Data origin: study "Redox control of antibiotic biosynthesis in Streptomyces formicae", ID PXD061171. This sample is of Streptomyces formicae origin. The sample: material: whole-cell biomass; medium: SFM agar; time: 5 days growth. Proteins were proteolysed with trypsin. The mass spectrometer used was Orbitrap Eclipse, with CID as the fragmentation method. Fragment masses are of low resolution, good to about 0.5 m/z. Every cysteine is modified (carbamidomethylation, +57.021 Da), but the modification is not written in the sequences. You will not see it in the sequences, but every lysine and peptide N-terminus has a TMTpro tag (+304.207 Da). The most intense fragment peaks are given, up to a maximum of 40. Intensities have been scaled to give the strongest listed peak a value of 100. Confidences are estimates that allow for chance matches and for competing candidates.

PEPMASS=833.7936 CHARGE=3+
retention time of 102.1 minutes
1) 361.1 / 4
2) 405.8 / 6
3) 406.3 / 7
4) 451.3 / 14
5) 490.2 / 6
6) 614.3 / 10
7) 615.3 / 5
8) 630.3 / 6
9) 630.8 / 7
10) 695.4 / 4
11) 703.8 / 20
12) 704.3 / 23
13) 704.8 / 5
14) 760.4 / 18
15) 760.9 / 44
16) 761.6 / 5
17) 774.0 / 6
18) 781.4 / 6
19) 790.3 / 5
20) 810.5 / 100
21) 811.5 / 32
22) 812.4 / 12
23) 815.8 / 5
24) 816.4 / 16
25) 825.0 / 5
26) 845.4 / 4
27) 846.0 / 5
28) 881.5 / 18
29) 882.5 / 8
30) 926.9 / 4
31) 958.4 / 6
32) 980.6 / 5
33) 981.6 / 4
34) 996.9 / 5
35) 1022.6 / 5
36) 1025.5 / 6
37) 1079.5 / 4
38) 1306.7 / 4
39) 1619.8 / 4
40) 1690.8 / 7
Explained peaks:
  405.8 y4++
  451.3 y1+
  614.3 y2+
  615.3 y2+ iso1
  630.8 b8++
  704.3 b9++
  760.4 b10++
  810.5 y4+
  811.5 y4+ iso1
  845.4 b12++
  881.5 y5+
  882.5 y5+ iso1
  958.4 b5+
  980.6 y6+
  1025.5 b15++
Ranking:
  YEFLTGEDFLVAPVYK, probability 0.90
Elemental formula: C108[13C]14H181N19[15N]4O32 | Mass error: -0.2 ppm | Share of listed intensity explained: 57% | Bond coverage: 8 of 15 | Protein's organism: Streptomyces formicae | Residues the ladder does not order: Y1-T5, G6-D8, P13-V14